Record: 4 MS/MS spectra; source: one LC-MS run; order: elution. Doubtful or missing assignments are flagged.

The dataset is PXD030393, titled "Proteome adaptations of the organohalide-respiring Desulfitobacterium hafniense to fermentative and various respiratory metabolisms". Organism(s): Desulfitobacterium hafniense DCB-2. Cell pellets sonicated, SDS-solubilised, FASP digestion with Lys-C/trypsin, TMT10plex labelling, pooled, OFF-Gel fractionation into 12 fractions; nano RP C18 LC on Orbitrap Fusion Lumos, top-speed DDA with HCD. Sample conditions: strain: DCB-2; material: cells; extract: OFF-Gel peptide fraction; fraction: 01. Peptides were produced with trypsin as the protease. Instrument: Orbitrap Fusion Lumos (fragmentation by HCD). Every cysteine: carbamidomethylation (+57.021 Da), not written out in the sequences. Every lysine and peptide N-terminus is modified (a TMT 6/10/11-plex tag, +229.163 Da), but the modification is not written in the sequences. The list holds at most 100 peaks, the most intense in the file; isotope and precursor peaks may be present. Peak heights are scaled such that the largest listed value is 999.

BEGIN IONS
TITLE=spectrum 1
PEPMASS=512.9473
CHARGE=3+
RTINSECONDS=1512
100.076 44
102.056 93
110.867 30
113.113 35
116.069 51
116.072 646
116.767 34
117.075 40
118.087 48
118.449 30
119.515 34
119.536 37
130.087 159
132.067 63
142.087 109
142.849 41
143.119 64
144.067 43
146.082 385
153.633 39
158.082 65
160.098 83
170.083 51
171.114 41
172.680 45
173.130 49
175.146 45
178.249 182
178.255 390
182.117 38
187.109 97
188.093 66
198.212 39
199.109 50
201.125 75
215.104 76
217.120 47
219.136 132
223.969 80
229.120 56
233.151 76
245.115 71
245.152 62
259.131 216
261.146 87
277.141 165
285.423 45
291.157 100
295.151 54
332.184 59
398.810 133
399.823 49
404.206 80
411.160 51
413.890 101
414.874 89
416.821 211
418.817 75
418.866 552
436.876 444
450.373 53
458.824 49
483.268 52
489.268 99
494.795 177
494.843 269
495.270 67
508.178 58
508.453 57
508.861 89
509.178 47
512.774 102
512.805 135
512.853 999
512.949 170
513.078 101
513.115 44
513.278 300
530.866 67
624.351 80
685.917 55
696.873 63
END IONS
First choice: no peptide assigned
Precursor neutral mass: 1535.820 Da

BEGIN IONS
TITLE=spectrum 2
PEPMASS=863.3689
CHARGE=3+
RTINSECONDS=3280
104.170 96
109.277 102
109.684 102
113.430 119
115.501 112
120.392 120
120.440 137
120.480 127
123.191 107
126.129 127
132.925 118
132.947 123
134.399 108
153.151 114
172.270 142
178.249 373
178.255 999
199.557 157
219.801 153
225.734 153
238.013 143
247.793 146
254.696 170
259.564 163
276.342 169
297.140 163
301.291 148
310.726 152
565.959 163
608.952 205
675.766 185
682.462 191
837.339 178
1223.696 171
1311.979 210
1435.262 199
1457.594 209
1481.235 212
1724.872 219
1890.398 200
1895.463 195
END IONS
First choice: no peptide assigned
Precursor neutral mass: 2587.085 Da

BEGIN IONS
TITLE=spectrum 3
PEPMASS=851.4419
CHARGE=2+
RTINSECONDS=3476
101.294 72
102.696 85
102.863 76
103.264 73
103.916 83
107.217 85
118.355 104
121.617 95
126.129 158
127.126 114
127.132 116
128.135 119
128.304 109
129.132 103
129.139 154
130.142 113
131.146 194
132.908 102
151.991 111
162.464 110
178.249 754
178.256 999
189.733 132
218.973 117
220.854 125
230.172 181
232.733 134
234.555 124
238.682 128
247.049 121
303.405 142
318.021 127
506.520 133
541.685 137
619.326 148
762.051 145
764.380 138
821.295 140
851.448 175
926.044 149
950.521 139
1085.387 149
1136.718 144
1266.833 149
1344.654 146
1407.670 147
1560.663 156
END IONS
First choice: none found
Precursor neutral mass: 1700.869 Da

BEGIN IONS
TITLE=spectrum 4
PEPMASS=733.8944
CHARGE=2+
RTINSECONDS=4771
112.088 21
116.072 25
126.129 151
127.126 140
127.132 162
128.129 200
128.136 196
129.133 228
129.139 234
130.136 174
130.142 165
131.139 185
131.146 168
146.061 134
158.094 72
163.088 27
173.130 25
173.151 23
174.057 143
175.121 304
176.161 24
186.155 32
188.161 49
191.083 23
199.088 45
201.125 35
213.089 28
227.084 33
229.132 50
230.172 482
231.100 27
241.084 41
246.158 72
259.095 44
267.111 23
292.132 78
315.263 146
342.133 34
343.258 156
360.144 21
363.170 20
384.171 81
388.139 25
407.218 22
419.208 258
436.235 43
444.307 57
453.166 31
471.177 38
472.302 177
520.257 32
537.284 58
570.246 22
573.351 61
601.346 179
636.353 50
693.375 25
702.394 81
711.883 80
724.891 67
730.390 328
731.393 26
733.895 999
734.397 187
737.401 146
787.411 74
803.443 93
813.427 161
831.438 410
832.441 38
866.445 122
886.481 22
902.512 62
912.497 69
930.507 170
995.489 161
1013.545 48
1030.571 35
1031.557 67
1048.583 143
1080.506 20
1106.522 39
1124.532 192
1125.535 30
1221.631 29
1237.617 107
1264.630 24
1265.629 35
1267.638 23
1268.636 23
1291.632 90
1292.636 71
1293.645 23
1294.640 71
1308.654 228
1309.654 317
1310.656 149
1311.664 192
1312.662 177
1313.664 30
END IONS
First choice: no peptide assigned
Precursor neutral mass: 1465.774 Da